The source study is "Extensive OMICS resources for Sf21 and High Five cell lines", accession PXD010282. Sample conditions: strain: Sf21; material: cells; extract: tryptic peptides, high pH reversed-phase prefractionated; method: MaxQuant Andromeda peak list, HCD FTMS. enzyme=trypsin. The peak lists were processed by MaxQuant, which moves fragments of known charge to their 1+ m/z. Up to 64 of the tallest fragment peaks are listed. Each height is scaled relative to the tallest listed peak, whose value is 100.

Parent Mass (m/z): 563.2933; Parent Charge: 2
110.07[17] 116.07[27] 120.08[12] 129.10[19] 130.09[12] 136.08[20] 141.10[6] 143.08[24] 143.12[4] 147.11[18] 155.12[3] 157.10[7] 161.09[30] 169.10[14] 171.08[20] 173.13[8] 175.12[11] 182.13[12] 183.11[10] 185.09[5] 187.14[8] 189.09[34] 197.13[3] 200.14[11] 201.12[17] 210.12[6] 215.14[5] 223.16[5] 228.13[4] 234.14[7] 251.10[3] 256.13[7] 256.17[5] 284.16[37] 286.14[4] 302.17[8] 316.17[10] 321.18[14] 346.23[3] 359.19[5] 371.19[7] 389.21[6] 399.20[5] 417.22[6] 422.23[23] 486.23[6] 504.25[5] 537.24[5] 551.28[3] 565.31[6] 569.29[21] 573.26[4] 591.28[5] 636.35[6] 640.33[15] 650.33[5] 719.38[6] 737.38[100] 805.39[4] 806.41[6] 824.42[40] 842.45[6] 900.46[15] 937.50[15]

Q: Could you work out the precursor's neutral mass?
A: 1124.572 Da, calculated as (m/z − 1.00728) × 2.

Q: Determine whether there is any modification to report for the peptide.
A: No, none to report.

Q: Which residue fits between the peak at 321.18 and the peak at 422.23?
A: Peak-to-peak difference 101.05; matches threonine (T), residue mass 101.05.

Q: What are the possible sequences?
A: STLSPAFTSSK
Confidence in the match: 99%
Close rivals: -

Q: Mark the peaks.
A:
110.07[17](unknown) 116.07[27](unknown) 120.08[12](immonium F) 129.10[19](y1-H2O) 130.09[12](y1-NH3) 136.08[20](unknown) 141.10[6](int PA-CO) 143.08[24](unknown) 143.12[4](unknown) 147.11[18](y1) 155.12[3](unknown) 157.10[7](int SP-CO) 161.09[30](a2) 169.10[14](int PA) 171.08[20](b2-H2O) 173.13[8](int LS-CO) 175.12[11](unknown) 182.13[12](unknown) 183.11[10](int LS-H2O) 185.09[5](int SP) 187.14[8](int TL-CO) 189.09[34](b2) 197.13[3](int TL-H2O) 200.14[11](unknown) 201.12[17](int LS) 210.12[6](unknown) 215.14[5](int TL) 223.16[5](unknown) 228.13[4](unknown) 234.14[7](y2) 251.10[3](unknown) 256.13[7](int SPA) 256.17[5](unknown) 284.16[37](b3-H2O) 286.14[4](unknown) 302.17[8](b3) 316.17[10](int PAF) 321.18[14](y3) 346.23[3](unknown) 359.19[5](unknown) 371.19[7](b4-H2O) 389.21[6](b4) 399.20[5](unknown) 417.22[6](int PAFT) 422.23[23](y4) 486.23[6](unknown) 504.25[5](int PAFTS) 537.24[5](unknown) 551.28[3](y5-H2O) 565.31[6](unknown) 569.29[21](y5) 573.26[4](unknown) 591.28[5](int PAFTSS) 636.35[6](unknown) 640.33[15](y6) 650.33[5](unknown) 719.38[6](y7-H2O) 737.38[100](y7) 805.39[4](unknown) 806.41[6](y8-H2O) 824.42[40](y8) 842.45[6](unknown) 900.46[15](unknown) 937.50[15](y9)

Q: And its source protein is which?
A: unspecific monooxygenase (LOC118264846, A0A9R0E8Q5, Spodoptera frugiperda), residues 130 to 140 (other genes whose proteins hold it: 22).

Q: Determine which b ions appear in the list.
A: b2, b3 and b4.